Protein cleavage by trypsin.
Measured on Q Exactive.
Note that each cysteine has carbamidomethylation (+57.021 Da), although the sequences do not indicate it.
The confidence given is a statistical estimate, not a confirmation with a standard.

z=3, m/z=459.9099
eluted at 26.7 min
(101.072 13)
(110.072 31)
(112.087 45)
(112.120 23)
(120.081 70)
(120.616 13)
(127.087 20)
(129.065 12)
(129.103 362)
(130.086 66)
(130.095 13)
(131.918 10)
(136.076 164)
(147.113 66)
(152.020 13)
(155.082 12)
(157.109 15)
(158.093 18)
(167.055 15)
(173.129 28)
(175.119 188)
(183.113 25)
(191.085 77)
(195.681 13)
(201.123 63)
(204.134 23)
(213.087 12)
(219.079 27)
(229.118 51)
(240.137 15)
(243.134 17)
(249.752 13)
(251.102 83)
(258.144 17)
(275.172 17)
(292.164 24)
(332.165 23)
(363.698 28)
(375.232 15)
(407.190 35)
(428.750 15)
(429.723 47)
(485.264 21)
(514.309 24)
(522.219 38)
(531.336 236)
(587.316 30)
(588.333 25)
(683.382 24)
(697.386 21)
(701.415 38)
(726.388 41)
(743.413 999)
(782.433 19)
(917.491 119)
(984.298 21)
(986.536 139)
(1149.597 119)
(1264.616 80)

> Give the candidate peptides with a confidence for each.
IDYKDPDSLRR
Certainty: confident

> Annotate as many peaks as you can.
* 112.087 = R-NH3 immonium
* 136.076 = Y immonium
* 157.109 = y1-H2O
* 158.093 = y1-NH3
* 175.119 = y1
* 201.123 = a2
* 213.087 = int DP
* 229.118 = b2
* 292.164 = int YK
* 363.698 = y6-NH3++
* 407.190 = int DYK
* 429.723 = y7++
* 514.309 = y4-NH3
* 522.219 = int DYKD
* 531.336 = y4
* 726.388 = y6-NH3
* 743.413 = y6
* 986.536 = y8
* 1149.597 = y9
* 1264.616 = y10

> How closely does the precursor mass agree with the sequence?
The theoretical m/z is 459.9089, which gives an error of +2.2 ppm.

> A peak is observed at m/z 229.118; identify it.
m/z 229.118 is due to b2, that is, the first 2 residues (ID), charge 1+.

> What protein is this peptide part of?
Small ribosomal subunit protein bS18 (rpsR, A0AA87NP69, Treponema medium), residues 50 to 60 (not unique: other genes encoding it, 1).